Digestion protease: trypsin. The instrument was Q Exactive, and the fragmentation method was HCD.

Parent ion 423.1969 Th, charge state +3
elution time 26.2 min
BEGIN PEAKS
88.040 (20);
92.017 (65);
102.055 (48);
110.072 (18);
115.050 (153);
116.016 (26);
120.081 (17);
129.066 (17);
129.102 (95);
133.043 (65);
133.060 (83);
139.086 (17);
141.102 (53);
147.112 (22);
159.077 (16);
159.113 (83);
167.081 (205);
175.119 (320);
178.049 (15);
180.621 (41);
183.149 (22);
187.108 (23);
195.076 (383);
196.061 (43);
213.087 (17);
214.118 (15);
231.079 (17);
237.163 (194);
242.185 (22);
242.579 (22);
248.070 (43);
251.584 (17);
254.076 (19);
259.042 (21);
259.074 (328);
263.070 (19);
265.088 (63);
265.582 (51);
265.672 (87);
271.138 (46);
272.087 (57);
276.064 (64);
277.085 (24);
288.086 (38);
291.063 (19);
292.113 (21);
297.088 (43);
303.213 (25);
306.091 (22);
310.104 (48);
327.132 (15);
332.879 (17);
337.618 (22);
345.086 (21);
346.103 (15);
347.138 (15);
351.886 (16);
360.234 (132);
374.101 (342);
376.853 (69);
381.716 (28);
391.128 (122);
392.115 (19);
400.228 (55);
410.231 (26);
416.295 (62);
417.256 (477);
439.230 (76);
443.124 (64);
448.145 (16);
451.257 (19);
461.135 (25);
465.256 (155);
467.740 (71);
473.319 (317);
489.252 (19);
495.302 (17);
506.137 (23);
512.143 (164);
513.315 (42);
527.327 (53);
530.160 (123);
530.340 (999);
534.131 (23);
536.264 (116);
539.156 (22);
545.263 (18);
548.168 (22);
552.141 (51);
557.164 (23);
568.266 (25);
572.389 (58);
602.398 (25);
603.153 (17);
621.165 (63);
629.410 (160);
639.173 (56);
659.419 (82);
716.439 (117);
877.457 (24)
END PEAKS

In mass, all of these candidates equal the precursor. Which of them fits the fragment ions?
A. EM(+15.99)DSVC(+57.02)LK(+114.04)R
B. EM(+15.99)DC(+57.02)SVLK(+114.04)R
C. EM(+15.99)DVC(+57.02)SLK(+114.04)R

Candidate B, EM(+15.99)DC(+57.02)SVLK(+114.04)R. b and y ions with a match: 6 for A, 10 for B and 6 for C.

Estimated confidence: 99%
Fragment matches:
D immonium	88.040
a1	102.055
C(cam) immonium	133.043
int(SV-CO)	159.113
y1	175.119
int(SV)	187.108
b2-CH4SO	213.087
int(C(+57.02)S)	248.070
b2-H2O	259.074
int(M(+15.99)D)	263.070
y3++	265.672
int(DC(+57.02))	276.064
b2	277.085
int(C(+57.02)SV)	347.138
b3-H2O	374.101
b3	392.115
y2-NH3	400.228
y2	417.256
y3-NH3	513.315
y3	530.340
b4-H2O	534.131
b4	552.141
b5-H2O	621.165
y4	629.410
b5	639.173
y5	716.439